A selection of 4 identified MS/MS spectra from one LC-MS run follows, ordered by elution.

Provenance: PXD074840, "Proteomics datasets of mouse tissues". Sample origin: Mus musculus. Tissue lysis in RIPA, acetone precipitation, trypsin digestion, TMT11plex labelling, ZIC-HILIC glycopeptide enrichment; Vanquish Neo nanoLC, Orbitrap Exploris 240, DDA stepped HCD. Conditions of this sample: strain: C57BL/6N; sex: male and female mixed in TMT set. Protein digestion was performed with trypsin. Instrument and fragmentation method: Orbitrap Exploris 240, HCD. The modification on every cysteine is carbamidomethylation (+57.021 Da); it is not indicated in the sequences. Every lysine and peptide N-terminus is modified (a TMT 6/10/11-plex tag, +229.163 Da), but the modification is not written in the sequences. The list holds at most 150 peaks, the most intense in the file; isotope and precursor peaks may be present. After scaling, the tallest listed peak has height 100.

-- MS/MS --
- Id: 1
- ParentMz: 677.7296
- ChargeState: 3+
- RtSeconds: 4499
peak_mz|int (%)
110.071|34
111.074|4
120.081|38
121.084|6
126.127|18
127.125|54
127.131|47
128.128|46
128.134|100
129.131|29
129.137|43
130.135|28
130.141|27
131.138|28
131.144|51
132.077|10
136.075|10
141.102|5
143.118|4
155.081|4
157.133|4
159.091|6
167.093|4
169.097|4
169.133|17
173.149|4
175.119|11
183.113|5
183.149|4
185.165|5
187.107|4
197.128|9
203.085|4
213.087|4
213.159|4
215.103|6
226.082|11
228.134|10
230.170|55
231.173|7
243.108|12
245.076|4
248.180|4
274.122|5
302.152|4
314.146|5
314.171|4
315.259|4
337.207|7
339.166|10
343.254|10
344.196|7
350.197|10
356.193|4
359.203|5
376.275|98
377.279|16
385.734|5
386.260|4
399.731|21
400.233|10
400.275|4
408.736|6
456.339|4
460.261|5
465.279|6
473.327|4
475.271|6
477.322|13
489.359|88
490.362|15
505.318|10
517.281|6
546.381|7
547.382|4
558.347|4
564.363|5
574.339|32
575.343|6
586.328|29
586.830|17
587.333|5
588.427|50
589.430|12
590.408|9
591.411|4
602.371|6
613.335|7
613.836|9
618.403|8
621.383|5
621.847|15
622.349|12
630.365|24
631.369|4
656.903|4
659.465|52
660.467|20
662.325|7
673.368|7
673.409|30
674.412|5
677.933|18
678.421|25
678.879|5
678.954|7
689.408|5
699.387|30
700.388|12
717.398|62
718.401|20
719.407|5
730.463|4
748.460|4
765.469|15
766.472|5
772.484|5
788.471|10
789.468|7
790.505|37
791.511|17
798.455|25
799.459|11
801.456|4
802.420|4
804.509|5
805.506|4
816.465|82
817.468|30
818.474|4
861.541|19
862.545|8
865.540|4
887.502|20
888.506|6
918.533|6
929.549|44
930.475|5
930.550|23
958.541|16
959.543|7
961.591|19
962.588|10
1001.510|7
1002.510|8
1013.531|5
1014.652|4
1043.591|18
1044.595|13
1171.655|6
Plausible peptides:
1. GIGTN(+0.98)EQAIIDVLTK, 98%
Mass error: +0.2 ppm; Bond coverage: 10 of 14; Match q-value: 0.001; Organism: Mus musculus
Fragment annotation: 376.275 is y1 | 477.322 is y2 | 590.408 is y3 | 804.509 is y5 | 816.465 is y13(2+) | 400.275 is b2 | 558.347 is b4 | 673.368 is b5 | 802.420 is b6 | 930.475 is b7 | 1001.510 is b8 | 230.170 is intact tag | 126.127 is reporter ion | 127.125 is reporter ion | 127.131 is reporter ion | 128.128 is reporter ion | 128.134 is reporter ion | 129.131 is reporter ion | 129.137 is reporter ion | 130.135 is reporter ion | 130.141 is reporter ion | 131.138 is reporter ion | 131.144 is reporter ion | 231.173 is intact tag+i | 377.279 is y1+i | 591.411 is y3+i | 805.506 is y5+i | 1002.510 is b8+i

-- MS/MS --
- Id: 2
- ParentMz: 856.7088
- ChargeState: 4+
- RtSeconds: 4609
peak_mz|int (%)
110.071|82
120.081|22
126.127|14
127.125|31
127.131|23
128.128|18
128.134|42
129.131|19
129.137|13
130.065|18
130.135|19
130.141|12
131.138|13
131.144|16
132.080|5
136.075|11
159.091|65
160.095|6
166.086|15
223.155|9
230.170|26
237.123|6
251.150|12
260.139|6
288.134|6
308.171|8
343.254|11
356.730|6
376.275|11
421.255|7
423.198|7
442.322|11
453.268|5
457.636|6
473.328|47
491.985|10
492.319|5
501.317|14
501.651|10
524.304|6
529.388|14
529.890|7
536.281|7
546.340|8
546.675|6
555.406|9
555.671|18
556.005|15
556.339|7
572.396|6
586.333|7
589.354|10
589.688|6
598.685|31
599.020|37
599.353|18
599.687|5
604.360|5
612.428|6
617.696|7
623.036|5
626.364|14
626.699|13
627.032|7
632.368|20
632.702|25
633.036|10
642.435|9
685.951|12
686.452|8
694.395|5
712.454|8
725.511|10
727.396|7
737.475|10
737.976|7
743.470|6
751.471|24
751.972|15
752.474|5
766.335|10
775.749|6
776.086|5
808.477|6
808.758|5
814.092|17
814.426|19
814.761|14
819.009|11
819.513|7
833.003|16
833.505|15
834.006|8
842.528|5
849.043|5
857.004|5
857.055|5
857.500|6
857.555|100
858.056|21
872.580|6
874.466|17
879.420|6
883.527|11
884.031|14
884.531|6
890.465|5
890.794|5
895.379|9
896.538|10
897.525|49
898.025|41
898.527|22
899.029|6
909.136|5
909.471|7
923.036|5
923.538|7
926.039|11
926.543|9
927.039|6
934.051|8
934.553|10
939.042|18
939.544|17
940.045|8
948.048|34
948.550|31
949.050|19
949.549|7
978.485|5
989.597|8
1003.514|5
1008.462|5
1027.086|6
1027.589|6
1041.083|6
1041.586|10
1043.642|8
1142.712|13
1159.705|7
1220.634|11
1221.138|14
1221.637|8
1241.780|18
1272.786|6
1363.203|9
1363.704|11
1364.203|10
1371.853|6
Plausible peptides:
1. KLKPESMYETWEDDLDGIHIVAF, 99%
Mass error: +0.6 ppm; Bond coverage: 14 of 22; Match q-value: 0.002; Organism: Mus musculus
Fragment annotation: 166.086 is y1 | 237.123 is y2 | 586.333 is y5 | 529.388 is b3(2+) | 642.435 is b5(2+) | 685.951 is b6(2+) | 457.636 is b6(3+) | 751.471 is b7(2+) | 501.317 is b7(3+) | 833.003 is b8(2+) | 555.671 is b8(3+) | 897.525 is b9(2+) | 598.685 is b9(3+) | 948.048 is b10(2+) | 632.368 is b10(3+) | 1041.083 is b11(2+) | 694.395 is b11(3+) | 775.749 is b13(3+) | 1220.634 is b14(2+) | 814.092 is b14(3+) | 1363.203 is b17(2+) | 909.136 is b17(3+) | 939.042 is b10-18(2+) | 223.155 is int(IH-28) | 251.150 is int(IH) | 260.139 is int(TW-28) | 288.134 is int(TW) | 308.171 is int(GIH) | 421.255 is int(GIHI) | 423.198 is int(DGIH) | 110.071 is H immonium | 120.081 is F immonium | 136.075 is Y immonium | 159.091 is W immonium | 230.170 is intact tag | 126.127 is reporter ion | 127.125 is reporter ion | 127.131 is reporter ion | 128.128 is reporter ion | 128.134 is reporter ion | 129.131 is reporter ion | 129.137 is reporter ion | 130.135 is reporter ion | 130.141 is reporter ion | 131.138 is reporter ion | 131.144 is reporter ion | 160.095 is W immonium+i | 501.651 is b7(3+)+i | 529.890 is b3(2+)+i | 556.005 is b8(3+)+i | 556.339 is b8(3+)+2i | 599.020 is b9(3+)+i | 599.353 is b9(3+)+2i | 599.687 is b9(3+)+3i | 632.702 is b10(3+)+i | 633.036 is b10(3+)+2i | 686.452 is b6(2+)+i | 751.972 is b7(2+)+i | 752.474 is b7(2+)+2i | 776.086 is b13(3+)+i | 814.426 is b14(3+)+i | 814.761 is b14(3+)+2i | 833.505 is b8(2+)+i | 834.006 is b8(2+)+2i | 898.025 is b9(2+)+i | 898.527 is b9(2+)+2i | 899.029 is b9(2+)+3i | 909.471 is b17(3+)+i | 939.544 is b10-18(2+)+i | 940.045 is b10-18(2+)+2i | 948.550 is b10(2+)+i | 949.050 is b10(2+)+2i | 949.549 is b10(2+)+3i | 1041.586 is b11(2+)+i | 1221.138 is b14(2+)+i | 1221.637 is b14(2+)+2i | 1363.704 is b17(2+)+i | 1364.203 is b17(2+)+2i

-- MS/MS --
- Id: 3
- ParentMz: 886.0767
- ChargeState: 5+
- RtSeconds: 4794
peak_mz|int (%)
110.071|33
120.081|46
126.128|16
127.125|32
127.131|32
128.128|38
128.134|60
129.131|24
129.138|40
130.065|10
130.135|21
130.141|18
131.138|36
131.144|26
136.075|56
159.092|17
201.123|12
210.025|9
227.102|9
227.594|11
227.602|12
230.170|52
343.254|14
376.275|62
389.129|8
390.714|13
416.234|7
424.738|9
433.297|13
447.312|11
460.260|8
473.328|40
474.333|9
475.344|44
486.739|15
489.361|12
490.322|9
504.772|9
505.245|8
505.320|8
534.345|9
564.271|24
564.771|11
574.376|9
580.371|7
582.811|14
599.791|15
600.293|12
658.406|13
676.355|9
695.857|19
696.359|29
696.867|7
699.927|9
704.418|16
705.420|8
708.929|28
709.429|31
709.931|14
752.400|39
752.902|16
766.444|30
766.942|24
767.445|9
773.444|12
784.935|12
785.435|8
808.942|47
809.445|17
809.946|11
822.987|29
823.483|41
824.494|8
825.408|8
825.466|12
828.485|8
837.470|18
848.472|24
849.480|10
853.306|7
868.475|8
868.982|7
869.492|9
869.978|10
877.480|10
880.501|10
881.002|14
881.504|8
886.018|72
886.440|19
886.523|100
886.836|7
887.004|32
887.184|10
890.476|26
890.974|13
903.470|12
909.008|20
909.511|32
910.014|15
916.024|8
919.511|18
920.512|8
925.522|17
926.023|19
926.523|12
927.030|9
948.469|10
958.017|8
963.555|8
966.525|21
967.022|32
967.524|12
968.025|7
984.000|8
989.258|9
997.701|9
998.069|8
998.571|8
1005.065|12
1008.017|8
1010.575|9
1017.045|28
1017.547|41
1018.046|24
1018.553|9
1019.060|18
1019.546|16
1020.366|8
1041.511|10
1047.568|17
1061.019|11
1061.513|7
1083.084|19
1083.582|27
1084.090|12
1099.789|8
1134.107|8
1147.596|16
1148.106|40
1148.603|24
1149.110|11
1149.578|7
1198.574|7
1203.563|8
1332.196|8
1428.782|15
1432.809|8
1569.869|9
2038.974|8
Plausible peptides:
1. FLVDSGAQVSVVHPALWEEVTDGDLDTLRPFNNVVK picked at isotope +1, 98%
Bond coverage: 19 of 35; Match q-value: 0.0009; Organism: Mus musculus
Fragment annotation: 376.275 is y1 | 475.344 is y2 | 658.406 is y9(2+) | 708.929 is y10(2+) | 766.444 is y11(2+) | 822.987 is y12(2+) | 880.501 is y13(2+) | 909.008 is y14(2+) | 966.525 is y15(2+) | 1017.045 is y16(2+) | 490.322 is b2 | 704.418 is b4 | 848.472 is b6 | 919.511 is b7 | 1047.568 is b8 | 784.935 is b13(2+) | 925.522 is b16(2+) | 1083.084 is b18(2+) | 1147.596 is b19(2+) | 699.927 is y10-18(2+) | 958.017 is y15-17(2+) | 773.444 is b5-18 | 389.129 is int(TDGD) | 110.071 is H immonium | 120.081 is F immonium | 159.092 is W immonium | 230.170 is intact tag | 126.128 is reporter ion | 127.125 is reporter ion | 127.131 is reporter ion | 128.128 is reporter ion | 128.134 is reporter ion | 129.131 is reporter ion | 129.138 is reporter ion | 130.135 is reporter ion | 130.141 is reporter ion | 131.138 is reporter ion | 131.144 is reporter ion | 705.420 is b4+i | 709.429 is y10(2+)+i | 709.931 is y10(2+)+2i | 766.942 is y11(2+)+i | 767.445 is y11(2+)+2i | 785.435 is b13(2+)+i | 823.483 is y12(2+)+i | 849.480 is b6+i | 881.002 is y13(2+)+i | 881.504 is y13(2+)+2i | 909.511 is y14(2+)+i | 910.014 is y14(2+)+2i | 920.512 is b7+i | 926.023 is b16(2+)+i | 926.523 is b16(2+)+2i | 927.030 is b16(2+)+3i | 967.022 is y15(2+)+i | 967.524 is y15(2+)+2i | 968.025 is y15(2+)+3i | 1017.547 is y16(2+)+i | 1018.046 is y16(2+)+2i | 1018.553 is y16(2+)+3i | 1083.582 is b18(2+)+i | 1084.090 is b18(2+)+2i | 1148.106 is b19(2+)+i | 1148.603 is b19(2+)+2i | 1149.110 is b19(2+)+3i

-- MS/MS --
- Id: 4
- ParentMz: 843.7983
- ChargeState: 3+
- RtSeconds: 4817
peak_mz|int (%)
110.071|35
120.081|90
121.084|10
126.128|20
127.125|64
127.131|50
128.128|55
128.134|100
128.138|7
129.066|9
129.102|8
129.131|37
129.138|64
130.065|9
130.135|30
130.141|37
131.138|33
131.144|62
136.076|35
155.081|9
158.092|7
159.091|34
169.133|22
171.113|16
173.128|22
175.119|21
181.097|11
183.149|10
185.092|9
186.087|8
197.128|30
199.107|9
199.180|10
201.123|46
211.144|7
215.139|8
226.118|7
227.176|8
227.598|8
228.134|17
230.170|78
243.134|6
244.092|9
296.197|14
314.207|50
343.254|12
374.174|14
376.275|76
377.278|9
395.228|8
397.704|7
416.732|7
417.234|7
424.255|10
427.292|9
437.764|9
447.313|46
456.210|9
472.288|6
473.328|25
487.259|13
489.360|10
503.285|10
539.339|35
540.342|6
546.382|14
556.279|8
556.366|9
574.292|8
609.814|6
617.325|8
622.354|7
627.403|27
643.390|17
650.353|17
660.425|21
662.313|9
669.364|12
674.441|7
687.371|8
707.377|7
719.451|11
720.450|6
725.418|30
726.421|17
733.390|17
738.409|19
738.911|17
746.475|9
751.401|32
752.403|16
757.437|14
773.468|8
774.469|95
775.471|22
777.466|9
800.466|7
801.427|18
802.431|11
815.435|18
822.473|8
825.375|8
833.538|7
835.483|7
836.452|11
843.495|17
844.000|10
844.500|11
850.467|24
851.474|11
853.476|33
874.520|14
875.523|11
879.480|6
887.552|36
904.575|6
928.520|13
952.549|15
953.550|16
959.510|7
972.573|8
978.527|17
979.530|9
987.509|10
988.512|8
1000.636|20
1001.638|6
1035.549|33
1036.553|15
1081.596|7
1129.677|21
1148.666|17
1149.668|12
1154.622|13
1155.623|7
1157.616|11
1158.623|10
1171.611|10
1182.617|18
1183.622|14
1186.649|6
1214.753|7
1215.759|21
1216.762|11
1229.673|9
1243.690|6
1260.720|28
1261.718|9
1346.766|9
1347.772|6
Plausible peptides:
1. LCFTVQGFPTPVVQWYK picked at isotope +1, 99%
Bond coverage: 14 of 16; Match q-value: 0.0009; Organism: Mus musculus
Fragment annotation: 376.275 is y1 | 539.339 is y2 | 725.418 is y3 | 853.476 is y4 | 952.549 is y5 | 1148.666 is y7 | 1346.766 is y9 | 343.254 is b1 | 503.285 is b2 | 650.353 is b3 | 751.401 is b4 | 850.467 is b5 | 978.527 is b6 | 1035.549 is b7 | 1182.617 is b8 | 836.452 is y4-17 | 738.409 is y10-18(2+) | 733.390 is b4-18 | 622.354 is a3 | 822.473 is a5 | 1154.622 is a8 | 296.197 is int(PVV) | 395.228 is int(PTPV) | 424.255 is int(PVVQ) | 120.081 is F immonium | 136.076 is Y immonium | 159.091 is W immonium | 230.170 is intact tag | 126.128 is reporter ion | 127.125 is reporter ion | 127.131 is reporter ion | 128.128 is reporter ion | 128.134 is reporter ion | 128.138 is reporter ion | 129.131 is reporter ion | 129.138 is reporter ion | 130.135 is reporter ion | 130.141 is reporter ion | 131.138 is reporter ion | 131.144 is reporter ion | 121.084 is F immonium+i | 377.278 is y1+i | 540.342 is y2+i | 726.421 is y3+i | 738.911 is y10-18(2+)+i | 752.403 is b4+i | 851.474 is b5+i | 953.550 is y5+i | 979.530 is b6+i | 1036.553 is b7+i | 1149.668 is y7+i | 1155.623 is a8+i | 1183.622 is b8+i | 1347.772 is y9+i